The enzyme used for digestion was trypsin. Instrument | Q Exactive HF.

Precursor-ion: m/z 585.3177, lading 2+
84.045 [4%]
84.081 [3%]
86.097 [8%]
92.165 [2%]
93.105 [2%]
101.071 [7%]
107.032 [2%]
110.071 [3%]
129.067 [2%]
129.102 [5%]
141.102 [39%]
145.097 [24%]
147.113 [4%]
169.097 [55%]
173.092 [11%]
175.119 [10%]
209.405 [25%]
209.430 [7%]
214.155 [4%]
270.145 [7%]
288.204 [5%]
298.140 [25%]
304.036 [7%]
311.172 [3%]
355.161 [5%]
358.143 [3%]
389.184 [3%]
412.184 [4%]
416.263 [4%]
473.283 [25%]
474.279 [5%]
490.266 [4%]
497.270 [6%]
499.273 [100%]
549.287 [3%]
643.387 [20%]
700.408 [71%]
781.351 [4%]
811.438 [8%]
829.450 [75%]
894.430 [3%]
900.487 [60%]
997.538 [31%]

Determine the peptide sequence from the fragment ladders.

Precursor m/z 585.3177, charge 2+, neutral mass 1168.621 Da.

y ladder from the C-terminus, baseline water + proton = 19.018:
y1 175.119: +156.101 = R
y2 288.204: +113.085 = L/I
y3 416.263: +128.059 = Q
y4 473.283: +57.020 = G
y6 643.387: +170.104 = perhaps A + V, or G + L/I (order unknown)
y7 700.408: +57.021 = G
y8 829.450: +129.042 = E
y9 900.487: +71.037 = A
y10 997.538: +97.051 = P
From the final y ion to the full peptide (MH+): 172.09 = perhaps A + T (order unknown)

For the b series, read from the N-terminus and start from a proton (1.007):
b2 173.092: +172.085 = perhaps A + T (order unknown)
b3 270.145: +97.053 = P

These singly charged ions give only part of the sequence: [gap 172.085]PAEG[gap 170.104]GQLR. Mass does not tell L from I, so L stands for either.

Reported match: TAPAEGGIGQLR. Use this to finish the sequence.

TA accounts for the 172.085 gap (calc. 172.085).
GI accounts for the 170.104 gap (calc. 170.106).
The peptide's calculated mass is 1168.620 Da.

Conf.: 99%
Peak annotations: 175.119 [y1]; 288.204 [y2]; 416.263 [y3]; 473.283 [y4]; 643.387 [y6]; 700.408 [y7]; 829.450 [y8]; 900.487 [y9]; 997.538 [y10]; 499.273 [y10^2]; 173.092 [b2]; 270.145 [b3]; 811.438 [y8-H2O]; 490.266 [y10-H2O^2]; 145.097 [a2]; 141.102 [int AP-CO]; 169.097 [int AP]; 298.140 [int PAE]; 355.161 [int PAEG]; 412.184 [int PAEGG]; 84.045 [immonium E-H2O]; 86.097 [immonium L/I]; 101.071 [immonium Q]